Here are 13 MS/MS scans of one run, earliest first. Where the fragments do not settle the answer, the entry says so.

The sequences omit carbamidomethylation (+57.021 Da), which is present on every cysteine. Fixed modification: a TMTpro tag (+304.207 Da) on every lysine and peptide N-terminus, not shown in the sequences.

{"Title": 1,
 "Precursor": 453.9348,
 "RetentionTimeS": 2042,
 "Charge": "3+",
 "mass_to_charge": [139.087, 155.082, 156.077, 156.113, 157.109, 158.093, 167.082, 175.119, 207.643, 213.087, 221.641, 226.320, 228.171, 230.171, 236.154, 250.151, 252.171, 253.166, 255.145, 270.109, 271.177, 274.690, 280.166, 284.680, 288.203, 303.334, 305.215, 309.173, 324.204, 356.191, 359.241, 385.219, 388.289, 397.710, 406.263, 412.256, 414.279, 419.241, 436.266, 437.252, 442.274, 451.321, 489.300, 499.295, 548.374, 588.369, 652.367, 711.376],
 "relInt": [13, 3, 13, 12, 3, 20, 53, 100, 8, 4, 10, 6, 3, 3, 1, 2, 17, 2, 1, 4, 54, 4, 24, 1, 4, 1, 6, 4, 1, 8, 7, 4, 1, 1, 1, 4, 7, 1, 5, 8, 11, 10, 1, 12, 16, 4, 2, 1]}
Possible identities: {"HGPDTPK": "90%"}
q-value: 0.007
Peak annotations:
- b1^2, 221.64
- b2^2, 250.15
- y2^2, 274.69
- cleaved tag, 305.22
- b4^2, 356.19
- b5-18^2, 397.71
- a1, 414.28
- b1, 442.27
- y1, 451.32
- b2, 499.30
- y2, 548.37
- b4, 711.38

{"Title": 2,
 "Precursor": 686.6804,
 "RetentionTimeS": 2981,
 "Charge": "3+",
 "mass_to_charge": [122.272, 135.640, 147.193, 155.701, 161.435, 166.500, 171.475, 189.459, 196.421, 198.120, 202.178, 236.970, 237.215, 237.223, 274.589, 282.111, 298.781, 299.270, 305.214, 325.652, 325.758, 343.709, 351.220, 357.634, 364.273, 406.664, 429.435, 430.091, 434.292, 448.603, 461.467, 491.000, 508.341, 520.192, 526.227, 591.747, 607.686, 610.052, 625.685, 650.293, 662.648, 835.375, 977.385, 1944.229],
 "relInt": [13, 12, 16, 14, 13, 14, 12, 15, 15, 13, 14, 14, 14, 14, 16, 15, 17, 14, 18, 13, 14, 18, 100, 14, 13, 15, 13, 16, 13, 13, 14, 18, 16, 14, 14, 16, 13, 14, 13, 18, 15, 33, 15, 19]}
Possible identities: {"DDDGQSESQAVNGK": "60%"}
Peak annotations:
- cleaved tag, 305.21
- y1-17, 434.29
- y2, 508.34
- b3, 650.29
- b5, 835.38

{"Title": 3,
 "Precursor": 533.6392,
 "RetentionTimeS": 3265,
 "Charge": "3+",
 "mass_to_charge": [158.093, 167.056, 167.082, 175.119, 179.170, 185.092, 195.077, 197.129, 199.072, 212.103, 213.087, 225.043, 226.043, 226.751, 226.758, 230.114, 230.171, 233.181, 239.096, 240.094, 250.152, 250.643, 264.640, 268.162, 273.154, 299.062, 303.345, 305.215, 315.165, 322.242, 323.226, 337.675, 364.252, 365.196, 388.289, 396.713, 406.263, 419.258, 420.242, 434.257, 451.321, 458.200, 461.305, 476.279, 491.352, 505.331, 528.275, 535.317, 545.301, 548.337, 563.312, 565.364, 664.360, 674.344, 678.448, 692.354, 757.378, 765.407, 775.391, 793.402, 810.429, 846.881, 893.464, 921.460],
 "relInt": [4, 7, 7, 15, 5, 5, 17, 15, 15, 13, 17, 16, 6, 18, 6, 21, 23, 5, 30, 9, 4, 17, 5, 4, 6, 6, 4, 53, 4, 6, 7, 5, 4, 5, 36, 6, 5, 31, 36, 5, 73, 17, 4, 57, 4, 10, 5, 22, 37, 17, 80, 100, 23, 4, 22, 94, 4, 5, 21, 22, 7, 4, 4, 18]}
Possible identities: {"NGSETQLNK": "99%"}
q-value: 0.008
Peak annotations:
- int TQ-18, 212.10
- int TQ, 230.11
- cleaved tag, 305.22
- b1, 419.26
- y1, 451.32
- b2, 476.28
- a3, 535.32
- b3-18, 545.30
- y2-17, 548.34
- b3, 563.31
- y2, 565.36
- a4, 664.36
- b4-18, 674.34
- y3, 678.45
- b4, 692.35
- a5, 765.41
- b5-18, 775.39
- b5, 793.40
- a6, 893.46
- b6, 921.46

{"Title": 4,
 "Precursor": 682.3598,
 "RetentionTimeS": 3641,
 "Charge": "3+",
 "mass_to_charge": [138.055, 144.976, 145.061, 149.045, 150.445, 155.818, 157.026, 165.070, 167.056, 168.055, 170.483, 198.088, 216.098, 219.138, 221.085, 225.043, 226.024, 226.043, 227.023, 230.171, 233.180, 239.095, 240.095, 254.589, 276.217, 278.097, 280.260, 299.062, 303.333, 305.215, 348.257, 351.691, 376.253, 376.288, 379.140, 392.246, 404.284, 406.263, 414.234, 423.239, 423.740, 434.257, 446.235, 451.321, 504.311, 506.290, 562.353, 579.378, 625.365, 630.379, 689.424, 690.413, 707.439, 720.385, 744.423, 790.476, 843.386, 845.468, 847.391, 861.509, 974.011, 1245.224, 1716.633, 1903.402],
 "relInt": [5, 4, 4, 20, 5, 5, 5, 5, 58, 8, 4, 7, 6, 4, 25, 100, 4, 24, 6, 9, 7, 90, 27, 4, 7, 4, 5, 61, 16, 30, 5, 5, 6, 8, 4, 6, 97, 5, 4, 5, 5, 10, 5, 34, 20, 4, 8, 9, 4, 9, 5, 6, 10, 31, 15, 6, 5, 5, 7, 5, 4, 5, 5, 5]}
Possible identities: {"VPENTM[Oxidation]QAM[Oxidation]QQK": "99%"}
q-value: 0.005
Peak annotations:
- cleaved tag, 305.22
- a1, 376.29
- b1, 404.28
- y1, 451.32
- y2-17, 562.35
- y2, 579.38
- b3, 630.38
- y3-18, 689.42
- y3-17, 690.41
- y3, 707.44
- b4, 744.42
- y4-64, 790.48
- b5, 845.47
- y5-64, 861.51

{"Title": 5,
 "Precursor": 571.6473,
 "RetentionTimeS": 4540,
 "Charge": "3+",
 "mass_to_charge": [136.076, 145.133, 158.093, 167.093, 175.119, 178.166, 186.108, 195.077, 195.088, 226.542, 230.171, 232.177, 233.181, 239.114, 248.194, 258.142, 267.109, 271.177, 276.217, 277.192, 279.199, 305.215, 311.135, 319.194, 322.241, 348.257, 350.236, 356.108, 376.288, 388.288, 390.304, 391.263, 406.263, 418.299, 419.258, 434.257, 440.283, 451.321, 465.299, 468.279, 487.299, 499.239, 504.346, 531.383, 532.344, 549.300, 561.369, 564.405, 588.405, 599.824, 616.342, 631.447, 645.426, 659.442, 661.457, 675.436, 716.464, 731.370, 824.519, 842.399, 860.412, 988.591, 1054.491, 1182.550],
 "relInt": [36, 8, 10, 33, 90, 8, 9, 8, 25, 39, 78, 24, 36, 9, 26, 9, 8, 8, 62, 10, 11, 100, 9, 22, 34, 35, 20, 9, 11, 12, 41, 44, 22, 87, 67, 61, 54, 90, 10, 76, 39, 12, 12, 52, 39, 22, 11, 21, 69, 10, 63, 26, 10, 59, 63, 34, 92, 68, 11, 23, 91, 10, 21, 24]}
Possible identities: {"LLGAGHEDEAQLR": "99%"}
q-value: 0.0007
Peak annotations:
- y1-17, 158.09
- y1, 175.12
- y2-17, 271.18
- cleaved tag, 305.22
- a1, 390.30
- b1, 418.30
- y4, 487.30
- y8^2, 499.24
- b2, 531.38
- b8^2, 549.30
- b3, 588.41
- y5, 616.34
- a4, 631.45
- b4, 659.44
- b5, 716.46
- y6, 731.37
- y7-18, 842.40
- y7, 860.41
- y9, 1054.49
- y11, 1182.55

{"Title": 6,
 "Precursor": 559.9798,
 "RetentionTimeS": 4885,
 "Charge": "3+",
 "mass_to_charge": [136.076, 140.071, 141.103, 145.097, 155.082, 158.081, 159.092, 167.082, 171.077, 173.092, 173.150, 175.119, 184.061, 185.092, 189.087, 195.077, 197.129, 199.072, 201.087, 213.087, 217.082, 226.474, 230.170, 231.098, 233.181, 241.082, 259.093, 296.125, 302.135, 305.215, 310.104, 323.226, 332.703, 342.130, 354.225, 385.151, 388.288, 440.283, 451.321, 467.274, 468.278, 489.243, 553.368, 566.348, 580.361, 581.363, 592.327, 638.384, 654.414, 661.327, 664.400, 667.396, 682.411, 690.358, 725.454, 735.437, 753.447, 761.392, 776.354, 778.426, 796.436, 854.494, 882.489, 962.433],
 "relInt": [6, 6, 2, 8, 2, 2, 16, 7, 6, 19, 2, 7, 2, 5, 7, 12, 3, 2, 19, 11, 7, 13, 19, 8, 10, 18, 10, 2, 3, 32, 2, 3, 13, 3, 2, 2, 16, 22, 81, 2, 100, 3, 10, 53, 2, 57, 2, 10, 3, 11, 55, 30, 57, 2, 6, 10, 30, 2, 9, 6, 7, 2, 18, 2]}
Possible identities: {"YLTAEETDK": "99%"}
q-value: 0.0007
Peak annotations:
- imm Y, 136.08
- int TA-28, 145.10
- int TA-18, 155.08
- int TA, 173.09
- int TD-28, 189.09
- int TD-18, 199.07
- int AE, 201.09
- int ET-18, 213.09
- int TD, 217.08
- int ET, 231.10
- int EE-18, 241.08
- int EE, 259.09
- int TAE, 302.14
- cleaved tag, 305.22
- a1, 440.28
- y1, 451.32
- b1, 468.28
- a2, 553.37
- y2, 566.35
- b2, 581.36
- a3, 654.41
- b3-18, 664.40
- y3, 667.40
- b3, 682.41
- a4, 725.45
- b4-18, 735.44
- b4, 753.45
- y4-18, 778.43
- y4, 796.44
- a5, 854.49
- b5, 882.49

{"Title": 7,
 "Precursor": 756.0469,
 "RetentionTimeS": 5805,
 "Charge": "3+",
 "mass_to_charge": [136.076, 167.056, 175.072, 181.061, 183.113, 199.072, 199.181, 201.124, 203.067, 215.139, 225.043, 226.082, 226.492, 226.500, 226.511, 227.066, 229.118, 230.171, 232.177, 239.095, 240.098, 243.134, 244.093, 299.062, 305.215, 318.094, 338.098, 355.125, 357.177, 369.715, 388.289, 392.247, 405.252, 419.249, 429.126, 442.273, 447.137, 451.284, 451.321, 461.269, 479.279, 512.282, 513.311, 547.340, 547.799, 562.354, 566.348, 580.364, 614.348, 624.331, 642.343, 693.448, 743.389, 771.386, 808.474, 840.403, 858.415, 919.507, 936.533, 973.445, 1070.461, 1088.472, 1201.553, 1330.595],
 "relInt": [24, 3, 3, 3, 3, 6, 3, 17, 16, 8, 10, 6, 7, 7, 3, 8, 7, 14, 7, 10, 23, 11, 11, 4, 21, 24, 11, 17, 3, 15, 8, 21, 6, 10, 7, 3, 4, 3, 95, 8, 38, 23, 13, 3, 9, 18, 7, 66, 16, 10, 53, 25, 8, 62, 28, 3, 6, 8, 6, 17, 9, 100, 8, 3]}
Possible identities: {"SSYESDDLEQDLEK": "99%"}
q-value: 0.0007
Peak annotations:
- imm Y, 136.08
- int SD-28, 175.07
- int DL-28, 201.12
- int SD, 203.07
- int LE-28, 215.14
- int DL, 229.12
- int LE, 243.13
- int QD, 244.09
- cleaved tag, 305.22
- int SDD, 318.09
- int QDL, 357.18
- b1, 392.25
- int ESDD, 447.14
- a2, 451.28
- y1, 451.32
- b2-18, 461.27
- b2, 479.28
- y2-18, 562.35
- y2, 580.36
- a3, 614.35
- b3-18, 624.33
- b3, 642.34
- y3, 693.45
- a4, 743.39
- b4, 771.39
- y4, 808.47
- b5-18, 840.40
- b5, 858.42
- y5-17, 919.51
- y5, 936.53
- b6, 973.45
- b7-18, 1070.46
- b7, 1088.47
- b8, 1201.55
- b9, 1330.60

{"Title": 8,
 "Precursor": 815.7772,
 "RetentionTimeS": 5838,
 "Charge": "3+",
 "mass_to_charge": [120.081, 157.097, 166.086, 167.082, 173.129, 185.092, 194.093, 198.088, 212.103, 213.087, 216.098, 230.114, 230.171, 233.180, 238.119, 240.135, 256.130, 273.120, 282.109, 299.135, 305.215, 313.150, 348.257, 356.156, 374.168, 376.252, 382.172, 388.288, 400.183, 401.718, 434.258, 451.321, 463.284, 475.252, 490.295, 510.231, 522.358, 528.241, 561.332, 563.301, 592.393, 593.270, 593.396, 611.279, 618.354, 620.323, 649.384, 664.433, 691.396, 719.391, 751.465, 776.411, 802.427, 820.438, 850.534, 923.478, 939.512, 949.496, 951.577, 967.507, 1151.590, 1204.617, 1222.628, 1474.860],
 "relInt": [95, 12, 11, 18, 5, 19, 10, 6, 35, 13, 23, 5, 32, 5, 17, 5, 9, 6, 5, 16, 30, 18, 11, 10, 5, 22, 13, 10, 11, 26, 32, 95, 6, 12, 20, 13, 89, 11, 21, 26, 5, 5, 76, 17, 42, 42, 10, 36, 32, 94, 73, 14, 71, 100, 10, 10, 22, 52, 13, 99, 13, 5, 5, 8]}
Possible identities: {"EEGVTFPSAGSQTVSAAAK": "99%"}
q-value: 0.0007
Peak annotations:
- imm F, 120.08
- int GV, 157.10
- int PS-18, 167.08
- int PS, 185.09
- int SQ-18, 198.09
- int QT-18, 212.10
- int SQ, 216.10
- int QT, 230.11
- int PSA-18, 238.12
- int PSA, 256.13
- int GSQ, 273.12
- cleaved tag, 305.22
- int PSAG, 313.15
- int GSQT, 374.17
- int PSAGS, 400.18
- b1, 434.26
- y1, 451.32
- y2, 522.36
- int PSAGSQ, 528.24
- b2, 563.30
- y3, 593.40
- b3, 620.32
- y4, 664.43
- a4, 691.40
- b4, 719.39
- y5, 751.47
- b5-18, 802.43
- b5, 820.44
- y6, 850.53
- a6, 939.51
- b6-18, 949.50
- y7, 951.58
- b6, 967.51
- b8, 1151.59
- b9-18, 1204.62
- b9, 1222.63

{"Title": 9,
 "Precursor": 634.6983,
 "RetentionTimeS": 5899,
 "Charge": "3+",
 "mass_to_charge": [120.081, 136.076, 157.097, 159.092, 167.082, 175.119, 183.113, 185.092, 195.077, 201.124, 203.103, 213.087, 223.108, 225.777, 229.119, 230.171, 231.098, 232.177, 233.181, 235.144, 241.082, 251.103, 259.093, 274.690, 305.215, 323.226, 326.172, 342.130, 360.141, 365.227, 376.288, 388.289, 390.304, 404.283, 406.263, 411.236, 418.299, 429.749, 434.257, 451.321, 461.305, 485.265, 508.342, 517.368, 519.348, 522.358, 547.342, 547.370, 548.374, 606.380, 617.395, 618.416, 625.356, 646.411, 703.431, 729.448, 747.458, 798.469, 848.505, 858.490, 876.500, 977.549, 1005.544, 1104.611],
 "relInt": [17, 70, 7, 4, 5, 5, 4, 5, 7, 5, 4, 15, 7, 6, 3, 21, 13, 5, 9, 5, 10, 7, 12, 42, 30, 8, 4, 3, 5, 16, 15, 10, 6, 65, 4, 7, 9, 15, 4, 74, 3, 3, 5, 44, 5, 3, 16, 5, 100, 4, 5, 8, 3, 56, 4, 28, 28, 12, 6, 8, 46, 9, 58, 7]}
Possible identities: {"VLETEEVYSPK": "99%"}
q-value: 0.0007
Peak annotations:
- imm Y, 136.08
- int SP-28, 157.10
- int SP-18, 167.08
- int SP, 185.09
- int EV-28, 201.12
- int ET-28, 203.10
- int ET-18, 213.09
- int YS-28, 223.11
- int EV, 229.12
- int ET, 231.10
- int EE-18, 241.08
- int YS, 251.10
- int EE, 259.09
- y2^2, 274.69
- cleaved tag, 305.22
- int ETE-18, 342.13
- int ETE, 360.14
- a1, 376.29
- b1, 404.28
- y1, 451.32
- b2, 517.37
- y2, 548.37
- y3-18, 617.40
- a3, 618.42
- b3, 646.41
- b4-18, 729.45
- b4, 747.46
- y4, 798.47
- a5, 848.51
- b5-18, 858.49
- b5, 876.50
- a6, 977.55
- b6, 1005.54
- b7, 1104.61

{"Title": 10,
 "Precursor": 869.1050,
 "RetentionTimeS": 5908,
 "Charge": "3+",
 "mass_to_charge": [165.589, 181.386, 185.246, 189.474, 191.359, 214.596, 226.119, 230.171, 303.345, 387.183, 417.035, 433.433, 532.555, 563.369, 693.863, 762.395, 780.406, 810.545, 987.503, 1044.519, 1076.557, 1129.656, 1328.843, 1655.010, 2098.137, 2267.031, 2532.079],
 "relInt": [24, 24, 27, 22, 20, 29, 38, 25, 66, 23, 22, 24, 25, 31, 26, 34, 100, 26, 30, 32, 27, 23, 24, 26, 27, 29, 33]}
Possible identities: {"TGSETPQAPMSAVGPVSGGPGGFGR": "60%"}
Peak annotations:
- y9-18^2, 387.18
- b5-18, 762.40
- b5, 780.41
- y11, 987.50
- y12, 1044.52
- b8, 1076.56

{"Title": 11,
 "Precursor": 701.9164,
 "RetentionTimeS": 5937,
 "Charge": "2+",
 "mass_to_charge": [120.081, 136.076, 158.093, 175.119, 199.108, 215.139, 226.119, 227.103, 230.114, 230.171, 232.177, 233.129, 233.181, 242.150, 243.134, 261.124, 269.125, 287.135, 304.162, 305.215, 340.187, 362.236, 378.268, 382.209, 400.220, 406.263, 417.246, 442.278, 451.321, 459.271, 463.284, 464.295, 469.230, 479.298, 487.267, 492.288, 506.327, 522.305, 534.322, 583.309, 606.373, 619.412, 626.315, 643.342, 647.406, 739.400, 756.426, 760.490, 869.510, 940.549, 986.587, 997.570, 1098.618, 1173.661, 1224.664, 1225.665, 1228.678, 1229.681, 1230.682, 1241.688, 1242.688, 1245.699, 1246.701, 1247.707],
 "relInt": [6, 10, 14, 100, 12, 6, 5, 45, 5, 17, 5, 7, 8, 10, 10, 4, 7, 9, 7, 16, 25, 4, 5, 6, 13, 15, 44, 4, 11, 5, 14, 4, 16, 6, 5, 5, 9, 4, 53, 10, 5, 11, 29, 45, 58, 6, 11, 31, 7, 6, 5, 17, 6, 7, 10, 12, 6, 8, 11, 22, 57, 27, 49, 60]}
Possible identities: {"TGAIIPELER": "99%"}
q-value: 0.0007
Peak annotations:
- y1-17, 158.09
- y1, 175.12
- int PE-28, 199.11
- int EL-28, 215.14
- int PE, 227.10
- int GAI, 242.15
- int EL, 243.13
- y2-17, 287.14
- y2, 304.16
- cleaved tag, 305.22
- int IPE, 340.19
- a1, 378.27
- y3-17, 400.22
- b1, 406.26
- y3, 417.25
- b2, 463.28
- int PELE, 469.23
- a3, 506.33
- b3, 534.32
- a4, 619.41
- y5-17, 626.32
- y5, 643.34
- b4, 647.41
- y6-17, 739.40
- y6, 756.43
- b5, 760.49
- y7, 869.51
- y8, 940.55
- b7, 986.59
- y9, 997.57

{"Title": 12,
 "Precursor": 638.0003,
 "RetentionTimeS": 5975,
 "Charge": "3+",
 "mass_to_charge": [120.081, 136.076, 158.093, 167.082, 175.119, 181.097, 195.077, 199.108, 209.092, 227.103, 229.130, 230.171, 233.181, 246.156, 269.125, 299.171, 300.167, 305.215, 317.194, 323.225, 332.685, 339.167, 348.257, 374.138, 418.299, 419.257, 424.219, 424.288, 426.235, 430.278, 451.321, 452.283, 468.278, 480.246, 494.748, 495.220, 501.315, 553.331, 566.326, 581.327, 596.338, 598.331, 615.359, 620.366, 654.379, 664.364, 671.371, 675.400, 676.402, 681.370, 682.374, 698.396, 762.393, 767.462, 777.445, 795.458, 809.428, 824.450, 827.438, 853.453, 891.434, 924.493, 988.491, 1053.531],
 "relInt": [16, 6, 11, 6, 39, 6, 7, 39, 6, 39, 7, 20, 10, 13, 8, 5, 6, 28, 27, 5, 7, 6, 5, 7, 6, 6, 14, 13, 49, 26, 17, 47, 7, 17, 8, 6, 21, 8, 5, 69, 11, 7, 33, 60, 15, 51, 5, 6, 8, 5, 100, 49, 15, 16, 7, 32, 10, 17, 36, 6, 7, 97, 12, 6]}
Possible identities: {"FETLEPEM[Oxidation]NALAAR": "99%"}
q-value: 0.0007
Peak annotations:
- imm F, 120.08
- y1-17, 158.09
- y1, 175.12
- int EP-28, 199.11
- int EP-18, 209.09
- int EP, 227.10
- y2-17, 229.13
- y2, 246.16
- int NAL, 299.17
- y3-17, 300.17
- cleaved tag, 305.22
- y3, 317.19
- int PEM[Oxidation], 374.14
- a1, 424.29
- y4, 430.28
- b1, 452.28
- y9^2, 494.75
- y5, 501.32
- a2, 553.33
- b2, 581.33
- y6-17, 598.33
- y6, 615.36
- a3, 654.38
- b3-18, 664.36
- b3, 682.37
- y7-64, 698.40
- y7, 762.39
- a4, 767.46
- b4-18, 777.45
- b4, 795.46
- y8-64, 827.44
- y8, 891.43
- b5, 924.49
- y9, 988.49
- y10-64, 1053.53

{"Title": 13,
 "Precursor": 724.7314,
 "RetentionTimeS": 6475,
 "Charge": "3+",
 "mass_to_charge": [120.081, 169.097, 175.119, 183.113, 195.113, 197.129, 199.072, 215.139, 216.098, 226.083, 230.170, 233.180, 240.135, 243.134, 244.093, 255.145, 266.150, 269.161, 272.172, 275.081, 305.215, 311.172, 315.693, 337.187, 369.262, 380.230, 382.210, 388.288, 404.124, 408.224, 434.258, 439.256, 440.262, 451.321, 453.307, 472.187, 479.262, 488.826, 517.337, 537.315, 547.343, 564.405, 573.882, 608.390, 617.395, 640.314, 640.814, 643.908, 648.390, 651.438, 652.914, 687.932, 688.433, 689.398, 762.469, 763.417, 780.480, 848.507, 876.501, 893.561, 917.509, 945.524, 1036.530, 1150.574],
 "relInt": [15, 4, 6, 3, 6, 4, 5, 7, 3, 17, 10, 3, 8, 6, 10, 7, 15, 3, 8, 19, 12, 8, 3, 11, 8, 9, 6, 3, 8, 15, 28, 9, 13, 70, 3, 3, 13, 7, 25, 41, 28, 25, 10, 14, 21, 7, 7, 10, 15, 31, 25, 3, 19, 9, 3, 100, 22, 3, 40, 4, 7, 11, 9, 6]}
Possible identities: {"EITDLCNELESLK": "99%"}
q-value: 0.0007
Peak annotations:
- int IT-18, 197.13
- int IT, 215.14
- int NE-28, 216.10
- int NE-18, 226.08
- int EL, 243.13
- int NE, 244.09
- int CN, 275.08
- cleaved tag, 305.22
- int CNE, 404.12
- b1, 434.26
- y1, 451.32
- b2, 547.34
- y2, 564.41
- b3, 648.39
- y3, 651.44
- y4-18, 762.47
- b4, 763.42
- y4, 780.48
- a5, 848.51
- b5, 876.50
- y5, 893.56
- b6, 1036.53
- b7, 1150.57

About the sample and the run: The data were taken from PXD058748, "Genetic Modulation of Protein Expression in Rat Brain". organism=Rattus norvegicus. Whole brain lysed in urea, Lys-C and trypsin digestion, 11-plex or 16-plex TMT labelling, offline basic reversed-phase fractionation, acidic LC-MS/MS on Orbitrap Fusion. Recorded for this sample: material: whole brain. Proteins were proteolysed with trypsin. Acquired on Orbitrap Fusion with HCD.